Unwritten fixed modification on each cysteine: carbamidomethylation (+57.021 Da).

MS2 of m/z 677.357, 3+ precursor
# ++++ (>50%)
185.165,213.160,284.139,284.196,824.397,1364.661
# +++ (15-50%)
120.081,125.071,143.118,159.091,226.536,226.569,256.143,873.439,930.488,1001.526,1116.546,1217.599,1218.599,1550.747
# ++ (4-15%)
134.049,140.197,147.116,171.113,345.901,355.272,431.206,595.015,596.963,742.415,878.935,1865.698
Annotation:
147.116	y1 +K
930.488	y7
1001.526	y8 +A
1116.546	y9 +D
1217.599	y10 +T
1364.661	y11 +F
1550.747	y12 +W
824.397	y13^2+ +P
213.160	b2 +IV
284.196	b3 +A
185.165	a2
143.118	internal VA-28
171.113	internal VA
256.143	internal PW-28
284.139	internal PW
431.206	internal PWF
120.081	Imm-F
159.091	Imm-W
1218.599	y10 isotope
Possible identities: {"IVAVPWFTDAGMLYYRK": "99%"}
Mods: none | Monoisotopic mass: 2029.0495 Da | Protein: Carbohydrate ABC transporter substrate-binding protein, CUT1 family (SAMN02745226_00049, A0A1M7RR52) | Position in protein: 126-142 | Protein's organism: Fervidobacterium gondwanense | Residues the ladder does not order: I1-V2, G11-R16

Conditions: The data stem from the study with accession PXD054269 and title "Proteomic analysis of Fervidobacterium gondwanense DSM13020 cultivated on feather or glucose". Sample: Fervidobacterium gondwanense DSM 13020. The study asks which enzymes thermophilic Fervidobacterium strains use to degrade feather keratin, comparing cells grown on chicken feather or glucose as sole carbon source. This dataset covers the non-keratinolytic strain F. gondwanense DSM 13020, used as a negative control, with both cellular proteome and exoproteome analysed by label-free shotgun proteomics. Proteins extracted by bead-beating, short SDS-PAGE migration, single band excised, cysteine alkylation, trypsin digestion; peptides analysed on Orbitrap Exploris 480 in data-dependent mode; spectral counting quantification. The peptides come from proteins digested with trypsin. Spectra from Orbitrap Exploris 480.